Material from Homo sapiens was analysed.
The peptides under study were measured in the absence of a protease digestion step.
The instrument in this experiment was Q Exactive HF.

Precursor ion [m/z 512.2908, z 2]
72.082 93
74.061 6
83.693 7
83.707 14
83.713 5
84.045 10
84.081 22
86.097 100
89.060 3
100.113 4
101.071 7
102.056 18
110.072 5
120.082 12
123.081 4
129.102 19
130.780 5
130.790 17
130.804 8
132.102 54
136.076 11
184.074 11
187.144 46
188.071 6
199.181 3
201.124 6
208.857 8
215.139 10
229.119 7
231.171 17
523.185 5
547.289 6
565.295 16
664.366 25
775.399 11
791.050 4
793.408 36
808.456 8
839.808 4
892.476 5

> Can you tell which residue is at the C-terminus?
Leucine or isoleucine, written L/I.

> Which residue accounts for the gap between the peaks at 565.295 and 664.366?
The residue matching the gap of 99.071 is valine (V), residue mass 99.068.

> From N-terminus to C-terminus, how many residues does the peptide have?
Peptide length = 9 residues.

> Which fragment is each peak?
86.10 -> immonium L/I | 72.08 -> immonium V | 132.10 -> y(1) | 793.41 -> b(7) | 664.37 -> b(6) | 84.08 -> immonium K-NH3 | 102.06 -> immonium E | 231.17 -> y(2) | 565.30 -> b(5) | 775.40 -> b(7)-H2O | 136.08 -> immonium Y | 84.05 -> immonium E-H2O | 229.12 -> internal VE | 547.29 -> b(5)-H2O | 201.12 -> internal VE-CO | 892.48 -> b(8)

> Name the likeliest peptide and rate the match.
KSYSVVEVI
Confidence: 0.99

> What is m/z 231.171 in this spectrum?
At m/z 231.171 the ion is y(2), which denotes the last 2 residues (VI), charge 1+.

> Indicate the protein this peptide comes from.
Membrane protein MLC1 (MLC1, Q15049), residues 196 to 204.

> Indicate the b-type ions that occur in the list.
b5, b6, b7 and b8.